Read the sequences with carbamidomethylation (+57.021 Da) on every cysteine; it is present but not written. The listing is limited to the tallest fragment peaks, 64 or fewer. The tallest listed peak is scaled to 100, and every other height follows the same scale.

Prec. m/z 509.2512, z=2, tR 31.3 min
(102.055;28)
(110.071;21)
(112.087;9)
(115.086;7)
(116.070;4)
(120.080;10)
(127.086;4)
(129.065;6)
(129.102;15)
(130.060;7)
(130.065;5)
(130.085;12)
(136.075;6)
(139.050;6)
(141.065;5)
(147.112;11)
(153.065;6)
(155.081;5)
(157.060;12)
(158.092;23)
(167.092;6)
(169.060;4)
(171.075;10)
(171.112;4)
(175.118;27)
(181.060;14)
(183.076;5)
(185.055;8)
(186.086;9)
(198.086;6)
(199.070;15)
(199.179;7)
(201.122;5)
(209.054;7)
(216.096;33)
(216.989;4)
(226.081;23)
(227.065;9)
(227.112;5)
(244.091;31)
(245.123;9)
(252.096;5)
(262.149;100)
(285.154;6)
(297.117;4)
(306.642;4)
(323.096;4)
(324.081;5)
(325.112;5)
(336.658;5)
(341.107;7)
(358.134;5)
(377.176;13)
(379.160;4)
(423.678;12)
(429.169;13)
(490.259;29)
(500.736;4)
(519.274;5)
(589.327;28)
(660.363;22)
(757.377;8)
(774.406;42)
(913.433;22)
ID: NENAVLDSR
Conf.: 99%
PTMs: none | Elemental formula: C40H68N14O17 | Mass error: -0.8 ppm | Intensity explained: 61% | Bonds covered: 7 of 8 | Protein: Beta'-coat protein (Bma-copb-2, A0A0H5SR49) | Location: 862-870 | Measured neutral mass: 1016.488 Da | Order not fixed by the main ion series: N1-E2
Annotation:
262.149: y2
774.406: y7
216.096: a2
244.091: b2
490.259: y4
102.055: immonium E
589.327: y5
175.118: y1
158.092: y1-17
226.081: b2-18
660.363: y6
377.176: y3
429.169: b4
227.065: b2-17
112.087: immonium R-17
245.123: y2-17
186.086: NA internal
757.377: y7-17
341.107: b3-17
285.154: NAV internal
358.134: b3
500.736: prec-17^2
171.112: AV internal

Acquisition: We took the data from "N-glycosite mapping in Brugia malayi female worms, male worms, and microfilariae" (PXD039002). This one is from Brugia malayi. Sample conditions: material: microfilariae; time: microfilariae; treatment: PNGase F deglycosylation in 18O water; extract: total tryptic peptides (no enrichment). Protein digestion was performed with trypsin. Acquisition: HCD on Q Exactive.